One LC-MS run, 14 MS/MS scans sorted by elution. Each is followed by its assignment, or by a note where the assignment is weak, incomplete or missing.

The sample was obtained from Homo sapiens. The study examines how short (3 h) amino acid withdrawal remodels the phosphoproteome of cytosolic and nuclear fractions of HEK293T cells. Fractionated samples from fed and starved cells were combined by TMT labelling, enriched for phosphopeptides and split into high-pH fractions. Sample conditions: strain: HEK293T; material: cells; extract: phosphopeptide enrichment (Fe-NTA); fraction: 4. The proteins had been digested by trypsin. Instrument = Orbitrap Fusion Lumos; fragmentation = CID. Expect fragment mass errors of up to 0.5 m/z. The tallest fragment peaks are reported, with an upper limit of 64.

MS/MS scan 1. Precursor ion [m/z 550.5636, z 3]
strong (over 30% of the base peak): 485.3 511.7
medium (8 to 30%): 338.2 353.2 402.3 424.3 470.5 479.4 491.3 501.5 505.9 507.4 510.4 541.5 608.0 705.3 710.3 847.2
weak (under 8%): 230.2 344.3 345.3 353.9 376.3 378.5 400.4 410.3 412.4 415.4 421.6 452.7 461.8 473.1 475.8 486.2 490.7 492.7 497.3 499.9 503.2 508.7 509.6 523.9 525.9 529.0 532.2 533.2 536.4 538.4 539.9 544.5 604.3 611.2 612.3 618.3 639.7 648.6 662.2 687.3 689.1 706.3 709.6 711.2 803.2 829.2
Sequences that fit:
- (+229.16)-DYSDHPSGGS(+79.97)YR	more likely than not
- (+229.16)-DYSDHPS(+79.97)GGSYR	less likely
Too few site-determining ions to place the modification firmly.
Assignments (best match): 608.0 b10-H3PO4++; 507.4 b7-H2O++; 705.3 y7-H3PO4; 424.3 b5++; 847.2 b5; 479.4 y9-H3PO4++; 470.5 y8++; 710.3 b4; 338.2 y2; 402.3 y7++; 803.2 y7; 604.3 y11-H3PO4++; 711.2 b4 isotope

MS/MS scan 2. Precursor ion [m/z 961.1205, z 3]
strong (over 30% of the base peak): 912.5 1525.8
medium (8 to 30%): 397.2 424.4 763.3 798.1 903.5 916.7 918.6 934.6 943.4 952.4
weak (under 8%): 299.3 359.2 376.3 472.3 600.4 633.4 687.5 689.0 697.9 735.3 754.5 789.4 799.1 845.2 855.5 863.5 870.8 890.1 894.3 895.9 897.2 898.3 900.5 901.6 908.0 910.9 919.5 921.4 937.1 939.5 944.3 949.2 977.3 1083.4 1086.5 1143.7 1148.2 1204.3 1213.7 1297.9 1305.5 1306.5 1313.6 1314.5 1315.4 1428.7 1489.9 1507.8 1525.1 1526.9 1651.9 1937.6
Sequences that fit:
- (+229.16)-EIQSGSSSS(+79.97)DAEESSEDNK(+229.16)K(+229.16)	more likely than not
- (+229.16)-EIQSGSSS(+79.97)SDAEESSEDNK(+229.16)K(+229.16)	less likely
Too few site-determining ions to place the modification firmly.
Assignments (best match): 798.1 y10++; 918.6 b7; 424.4 y3++; 895.9 b15++; 890.1 y12-H3PO4++; 633.4 y7++; 855.5 y11++; 1204.3 b19-H3PO4++; 697.9 y8++; 735.3 b12-H2O++; 919.5 b7 isotope

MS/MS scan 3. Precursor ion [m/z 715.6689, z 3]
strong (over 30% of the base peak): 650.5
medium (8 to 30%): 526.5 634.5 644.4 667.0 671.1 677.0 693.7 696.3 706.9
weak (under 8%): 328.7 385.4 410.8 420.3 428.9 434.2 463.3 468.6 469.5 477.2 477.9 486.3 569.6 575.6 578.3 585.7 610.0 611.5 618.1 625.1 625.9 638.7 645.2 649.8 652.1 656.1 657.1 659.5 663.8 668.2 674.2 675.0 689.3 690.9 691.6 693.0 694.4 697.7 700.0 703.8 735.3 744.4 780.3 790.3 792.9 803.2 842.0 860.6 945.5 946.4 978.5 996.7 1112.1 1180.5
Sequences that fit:
- (+229.16)-K(+229.16)S(+79.97)LSDS(+79.97)ESDDSK(+229.16)	about even
- (+229.16)-K(+229.16)S(+79.97)LS(+79.97)DSESDDSK(+229.16)	less likely
Too few site-determining ions to place the modification firmly.
Assignments (best match): 696.3 y10++; 526.5 b5-H2O++; 634.5 b7-H3PO4++; 385.4 b3-H3PO4++; 463.3 y2; 578.3 y3; 792.9 b10-H3PO4++; 978.5 y7-H3PO4; 1180.5 y9-H3PO4; 486.3 b5-H3PO4++; 735.3 b9-H3PO4++; 842.0 b10++; 428.9 b4-H3PO4++

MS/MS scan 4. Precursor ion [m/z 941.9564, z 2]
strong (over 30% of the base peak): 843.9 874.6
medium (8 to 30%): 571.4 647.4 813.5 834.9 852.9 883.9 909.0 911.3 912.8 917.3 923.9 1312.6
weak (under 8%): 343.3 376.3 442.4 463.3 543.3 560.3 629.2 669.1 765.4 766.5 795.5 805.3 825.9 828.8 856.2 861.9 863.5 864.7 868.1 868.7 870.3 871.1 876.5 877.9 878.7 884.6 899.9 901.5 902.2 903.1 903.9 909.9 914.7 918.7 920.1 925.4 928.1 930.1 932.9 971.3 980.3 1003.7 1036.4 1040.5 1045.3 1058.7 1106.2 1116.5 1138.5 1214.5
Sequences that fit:
- (+229.16)-LVEPHS(+79.97)PS(+79.97)PSSK(+229.16)	highly likely
Mods: a TMT 6/10/11-plex tag on the N-terminus, phosphorylation on S6, phosphorylation on S8 and a TMT 6/10/11-plex tag on K12
Theoretical neutral mass: 1881.9044 Da
Error: -3.3 ppm
Bonds covered: 8 of 11
Assignments: 874.6 b6-H3PO4; 571.4 b3; 813.5 y6-H3PO4; 647.4 y4; 911.3 y6; 1312.6 y9; 1138.5 b8-H3PO4; 1214.5 y9-H3PO4; 805.3 b5; 442.4 b2; 932.9 precursor-H2O++; 376.3 y1; 343.3 b1; 463.3 y2; 543.3 a3

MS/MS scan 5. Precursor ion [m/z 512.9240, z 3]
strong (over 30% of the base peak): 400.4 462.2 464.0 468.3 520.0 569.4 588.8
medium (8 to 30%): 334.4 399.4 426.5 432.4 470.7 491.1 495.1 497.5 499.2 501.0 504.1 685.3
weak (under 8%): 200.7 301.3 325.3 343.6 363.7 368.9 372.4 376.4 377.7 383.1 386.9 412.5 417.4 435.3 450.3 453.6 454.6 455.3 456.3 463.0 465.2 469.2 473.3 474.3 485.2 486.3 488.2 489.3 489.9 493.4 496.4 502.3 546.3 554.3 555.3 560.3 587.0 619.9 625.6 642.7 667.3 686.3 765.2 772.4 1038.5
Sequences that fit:
- (+229.16)-APSS(+79.97)LSDAVPQR	more likely than not
- (+229.16)-APS(+79.97)SLSDAVPQR	less likely
- (+229.16)-APSSLS(+79.97)DAVPQR	less likely
Too few site-determining ions to place the modification firmly.
Assignments (best match): 569.4 b9++; 400.4 y3; 520.0 b8++; 499.2 y4; 426.5 b6++; 470.7 b8-H3PO4++; 334.4 y6-H2O++ or b5-H3PO4++; 685.3 y6; 1038.5 b8; 485.2 b3; 386.9 y7++; 554.3 b4-H3PO4; 686.3 y6 isotope; 772.4 y7; 301.3 b1

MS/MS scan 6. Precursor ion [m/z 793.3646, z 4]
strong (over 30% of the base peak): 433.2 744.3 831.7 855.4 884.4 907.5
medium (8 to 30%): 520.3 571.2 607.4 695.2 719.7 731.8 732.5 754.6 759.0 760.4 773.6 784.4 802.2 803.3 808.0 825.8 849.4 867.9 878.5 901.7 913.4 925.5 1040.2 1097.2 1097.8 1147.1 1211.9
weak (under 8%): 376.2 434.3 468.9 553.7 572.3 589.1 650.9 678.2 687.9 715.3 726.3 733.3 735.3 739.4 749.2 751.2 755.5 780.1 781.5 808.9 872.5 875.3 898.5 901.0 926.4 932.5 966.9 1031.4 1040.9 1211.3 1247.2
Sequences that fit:
- (+229.16)-SK(+229.16)FDS(+79.97)DEEEEDTENVEAASSGK(+229.16)	highly likely
Mods: a TMT 6/10/11-plex tag on the N-terminus, a TMT 6/10/11-plex tag on K2, phosphorylation on S5 and a TMT 6/10/11-plex tag on K22
Theoretical neutral mass: 3169.4432 Da
Error: -4.4 ppm
Bonds covered: 10 of 21
Assignments: 433.2 y2; 1147.1 b15++; 878.5 y7; 520.3 y3; 607.4 y4; 925.5 b11++; 867.9 b10++; 754.6 b9-H3PO4++; 1097.8 b14++ or b15-H3PO4++; 1211.9 b16++; 376.2 y1; 1247.2 b17++; 434.3 y2 isotope; 678.2 y5; 468.9 b4++

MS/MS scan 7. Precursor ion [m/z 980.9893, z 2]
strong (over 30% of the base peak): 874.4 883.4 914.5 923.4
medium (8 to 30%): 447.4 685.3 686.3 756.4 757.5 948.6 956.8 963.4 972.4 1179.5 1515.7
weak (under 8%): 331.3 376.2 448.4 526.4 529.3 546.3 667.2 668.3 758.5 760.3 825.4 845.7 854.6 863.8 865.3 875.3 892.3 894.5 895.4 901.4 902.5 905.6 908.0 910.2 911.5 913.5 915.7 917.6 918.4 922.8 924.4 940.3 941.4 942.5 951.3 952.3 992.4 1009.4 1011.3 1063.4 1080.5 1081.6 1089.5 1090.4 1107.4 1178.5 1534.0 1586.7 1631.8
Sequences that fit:
- (+229.16)-TPTSS(+79.97)PASS(+79.97)PLVAK(+229.16)	more likely than not
- (+229.16)-TPTS(+79.97)SPASS(+79.97)PLVAK(+229.16)	less likely
- (+229.16)-TPTSSPAS(+79.97)S(+79.97)PLVAK(+229.16)	less likely
Too few site-determining ions to place the modification firmly.
Assignments (best match): 923.4 y6; 685.3 b5-H3PO4; 756.4 y5; 447.4 y2; 1515.7 y12-H2O; 686.3 b5-H3PO4 isotope; 924.4 y6 isotope; 1178.5 y9; 1081.6 y8; 825.4 y6-H3PO4; 1063.4 y8-H2O; 376.2 y1; 992.4 y7-H2O; 448.4 y2 isotope; 546.3 y3; 331.3 b1; 951.3 b7; 940.3 b8-H3PO4; 1107.4 b9-H3PO4; 1080.5 y9-H3PO4

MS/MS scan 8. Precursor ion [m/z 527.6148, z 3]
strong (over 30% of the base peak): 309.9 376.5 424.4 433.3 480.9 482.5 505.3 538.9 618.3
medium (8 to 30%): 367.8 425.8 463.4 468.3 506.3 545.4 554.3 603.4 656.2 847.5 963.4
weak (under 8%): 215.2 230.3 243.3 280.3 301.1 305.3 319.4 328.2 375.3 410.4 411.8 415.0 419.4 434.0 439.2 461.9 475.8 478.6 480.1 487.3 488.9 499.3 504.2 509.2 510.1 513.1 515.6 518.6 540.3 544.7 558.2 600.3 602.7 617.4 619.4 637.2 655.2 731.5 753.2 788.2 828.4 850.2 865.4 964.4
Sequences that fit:
- (+229.16)-DGSS(+79.97)PPLLEK(+229.16)	highly likely
- (+229.16)-DGS(+79.97)SPPLLEK(+229.16)	less likely
Too few site-determining ions to place the modification firmly.
Mods: a TMT 6/10/11-plex tag on the N-terminus, phosphorylation on S4 and a TMT 6/10/11-plex tag on K10
Theoretical neutral mass: 1579.8264 Da
Error: -2.4 ppm
Bonds covered: 6 of 9
Assignments (best match): 505.3 y2; 482.5 b7++; 618.3 y3; 433.3 b7-H3PO4++; 538.9 b8++; 309.9 y3++; 963.4 b7; 425.8 b6++; 463.4 y6++; 603.4 b9++; 554.3 b9-H3PO4++; 506.3 y2 isotope; 656.2 b4; 558.2 b4-H3PO4; 619.4 y3 isotope; 865.4 b7-H3PO4; 964.4 b7 isotope; 487.3 y2-H2O; 731.5 y4; 753.2 b5; 328.2 b5-H3PO4++; 600.3 y3-H2O

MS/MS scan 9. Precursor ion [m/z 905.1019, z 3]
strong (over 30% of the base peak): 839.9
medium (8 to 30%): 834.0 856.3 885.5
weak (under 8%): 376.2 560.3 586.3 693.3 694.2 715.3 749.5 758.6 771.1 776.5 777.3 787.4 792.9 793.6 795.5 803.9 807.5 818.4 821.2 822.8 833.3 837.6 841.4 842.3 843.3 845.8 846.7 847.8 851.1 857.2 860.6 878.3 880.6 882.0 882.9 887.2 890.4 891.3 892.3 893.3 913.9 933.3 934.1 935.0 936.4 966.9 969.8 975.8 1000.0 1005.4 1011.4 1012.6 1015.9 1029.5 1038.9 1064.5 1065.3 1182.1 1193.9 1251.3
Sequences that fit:
- (+229.16)-VAYEGS(+79.97)DS(+79.97)EK(+229.16)GEGAEPLK(+229.16)	almost certain
Mods: a TMT 6/10/11-plex tag on the N-terminus, phosphorylation on S6, phosphorylation on S8, a TMT 6/10/11-plex tag on K10 and a TMT 6/10/11-plex tag on K18
Theoretical neutral mass: 2712.2905 Da
Error: -2.4 ppm
Bonds covered: 5 of 17
Assignments: 834.0 b10-H2O++; 586.3 y3; 758.6 y10++; 694.2 y9++; 792.9 y11-H3PO4++; 376.2 y1; 1000.0 b14++; 715.3 y4

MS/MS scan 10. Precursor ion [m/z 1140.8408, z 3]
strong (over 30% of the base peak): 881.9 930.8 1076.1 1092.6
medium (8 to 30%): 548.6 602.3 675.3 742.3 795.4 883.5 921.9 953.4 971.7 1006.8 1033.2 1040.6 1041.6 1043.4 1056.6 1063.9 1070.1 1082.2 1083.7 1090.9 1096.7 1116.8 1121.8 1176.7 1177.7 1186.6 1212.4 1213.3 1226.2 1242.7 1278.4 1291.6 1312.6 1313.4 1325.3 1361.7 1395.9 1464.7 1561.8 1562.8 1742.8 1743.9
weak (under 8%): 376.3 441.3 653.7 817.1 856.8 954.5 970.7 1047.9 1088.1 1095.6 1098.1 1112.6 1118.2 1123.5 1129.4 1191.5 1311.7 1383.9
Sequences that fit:
- (+229.16)-DSQDAS(+79.97)AEQSDHDDEVASLASASGGFGTK(+229.16)	about even
- (+229.16)-DSQDASAEQS(+79.97)DHDDEVASLASASGGFGTK(+229.16)	about even
- (+229.16)-DS(+79.97)QDASAEQSDHDDEVASLASASGGFGTK(+229.16)	less likely
Too few site-determining ions to place the modification firmly.
Assignments (best match): 1006.8 b17-H3PO4++; 1040.6 y9; 1361.7 b25-H2O++; 1313.4 b23++; 953.4 y8; 1090.9 y20++; 742.3 b12-H3PO4++; 675.3 b4; 795.4 y6; 856.8 b14-H3PO4++; 954.5 y8 isotope; 1095.6 b8-H2O; 1311.7 y12; 376.3 y1

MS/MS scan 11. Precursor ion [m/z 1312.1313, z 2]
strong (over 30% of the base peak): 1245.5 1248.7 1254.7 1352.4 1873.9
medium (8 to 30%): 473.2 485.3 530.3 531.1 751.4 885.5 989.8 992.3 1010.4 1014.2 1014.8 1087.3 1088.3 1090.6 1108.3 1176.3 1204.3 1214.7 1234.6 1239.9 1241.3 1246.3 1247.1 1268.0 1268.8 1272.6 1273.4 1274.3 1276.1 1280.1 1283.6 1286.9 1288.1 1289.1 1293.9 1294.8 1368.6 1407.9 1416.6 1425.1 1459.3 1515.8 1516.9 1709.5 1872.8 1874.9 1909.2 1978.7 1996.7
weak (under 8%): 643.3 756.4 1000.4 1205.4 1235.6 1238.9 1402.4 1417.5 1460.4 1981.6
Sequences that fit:
- (+229.16)-VSS(+79.97)PAPMEGGEEEEELLGPK(+229.16)	more likely than not
- (+229.16)-VS(+79.97)SPAPMEGGEEEEELLGPK(+229.16)	less likely
Too few site-determining ions to place the modification firmly.
Assignments (best match): 1254.7 y9-H2O; 530.3 y3; 1272.6 y9; 485.3 b3-H3PO4; 1515.8 y12; 1273.4 y9 isotope; 1872.8 y15; 531.1 y3 isotope; 1090.6 b8-H2O; 751.4 b5; 1108.3 b8; 885.5 y6; 473.2 y2; 1010.4 b8-H3PO4; 643.3 y4; 756.4 y5

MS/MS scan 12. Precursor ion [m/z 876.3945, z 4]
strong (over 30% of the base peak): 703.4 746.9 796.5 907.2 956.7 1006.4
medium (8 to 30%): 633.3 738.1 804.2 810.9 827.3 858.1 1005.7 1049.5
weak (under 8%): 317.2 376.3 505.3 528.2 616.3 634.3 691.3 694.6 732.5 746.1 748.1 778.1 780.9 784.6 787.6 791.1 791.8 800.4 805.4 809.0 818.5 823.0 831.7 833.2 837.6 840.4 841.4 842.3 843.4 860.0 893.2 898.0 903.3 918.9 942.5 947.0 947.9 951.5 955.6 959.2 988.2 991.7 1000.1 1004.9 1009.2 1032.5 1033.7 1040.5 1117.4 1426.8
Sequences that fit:
- (+229.16)-GIQYIDLS(+79.97)S(+79.97)DSEDVVSPNC(+57.02)SNTVQEK(+229.16)	about even
- (+229.16)-GIQYIDLSS(+79.97)DS(+79.97)EDVVSPNC(+57.02)SNTVQEK(+229.16)	less likely
- (+229.16)-GIQYIDLS(+79.97)SDS(+79.97)EDVVSPNC(+57.02)SNTVQEK(+229.16)	less likely
Too few site-determining ions to place the modification firmly.
Assignments (best match): 746.9 y11++; 956.7 b14++; 796.5 y12++; 703.4 y10++; 1006.4 b15++; 907.2 b13++ or b14-H3PO4++; 633.3 y3; 858.1 b13-H3PO4++; 804.2 b5; 1049.5 b16++; 1032.5 b7; 376.3 y1; 505.3 y2; 805.4 b5 isotope; 634.3 y3 isotope; 1033.7 b7 isotope; 528.2 b3; 691.3 b4; 616.3 y3-NH3; 317.2 y3++; 732.5 y4

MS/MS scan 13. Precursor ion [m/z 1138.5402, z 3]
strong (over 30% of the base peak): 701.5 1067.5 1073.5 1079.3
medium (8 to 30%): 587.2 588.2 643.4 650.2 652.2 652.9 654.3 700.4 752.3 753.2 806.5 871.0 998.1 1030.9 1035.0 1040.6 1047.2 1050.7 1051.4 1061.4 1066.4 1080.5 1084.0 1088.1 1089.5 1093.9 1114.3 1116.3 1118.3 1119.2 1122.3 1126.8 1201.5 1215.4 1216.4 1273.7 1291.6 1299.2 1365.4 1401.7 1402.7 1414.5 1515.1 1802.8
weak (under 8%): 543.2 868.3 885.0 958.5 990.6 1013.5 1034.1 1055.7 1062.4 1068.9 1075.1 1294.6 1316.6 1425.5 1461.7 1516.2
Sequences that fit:
- (+229.16)-LEAPPS(+79.97)PSLGSGLGTEPLPPQPTEPSS(+79.97)PER	about even
- (+229.16)-LEAPPS(+79.97)PSLGSGLGTEPLPPQPTEPS(+79.97)SPER	less likely
- (+229.16)-LEAPPSPS(+79.97)LGSGLGTEPLPPQPTEPSS(+79.97)PER	less likely
Too few site-determining ions to place the modification firmly.
Assignments (best match): 701.5 y12++; 1079.3 y9; 1401.7 y12; 806.5 b6-H3PO4 or y14++; 752.3 y6; 871.0 y15++; 1035.0 y19++; 1216.4 b22++; 998.1 b18-H2O++ or y18-NH3++; 1061.4 y9-H2O; 753.2 y6 isotope; 1080.5 y9 isotope; 1201.5 b9; 1802.8 b16; 654.3 y6-H3PO4; 543.2 b3; 990.6 b8-H3PO4

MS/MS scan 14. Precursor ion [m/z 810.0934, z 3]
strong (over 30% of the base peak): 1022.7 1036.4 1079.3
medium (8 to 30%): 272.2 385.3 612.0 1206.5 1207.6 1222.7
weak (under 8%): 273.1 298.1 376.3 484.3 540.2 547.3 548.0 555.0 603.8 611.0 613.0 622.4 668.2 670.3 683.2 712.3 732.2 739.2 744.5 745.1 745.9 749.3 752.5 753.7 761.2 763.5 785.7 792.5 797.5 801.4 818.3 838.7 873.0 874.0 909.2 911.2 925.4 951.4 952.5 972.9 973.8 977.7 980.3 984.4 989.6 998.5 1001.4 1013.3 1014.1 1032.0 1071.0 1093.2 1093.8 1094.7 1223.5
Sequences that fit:
- (+229.16)-QTQT(+79.97)PDLLPEALEAQVLPR	highly likely
- (+229.16)-QT(+79.97)QTPDLLPEALEAQVLPR	less likely
Too few site-determining ions to place the modification firmly.
Mods: a TMT 6/10/11-plex tag on the N-terminus and phosphorylation on T4
Theoretical neutral mass: 2427.2613 Da
Error: -1.2 ppm
Bonds covered: 8 of 18
Assignments (best match): 1022.7 b16++; 1036.4 y18++; 1079.3 b17++; 612.0 y11++; 1206.5 b8; 1207.6 b8 isotope; 272.2 y2; 385.3 y3; 1222.7 y11; 683.2 y6; 1223.5 y11 isotope; 980.3 b6; 484.3 y4; 925.4 y8; 670.3 b4-H3PO4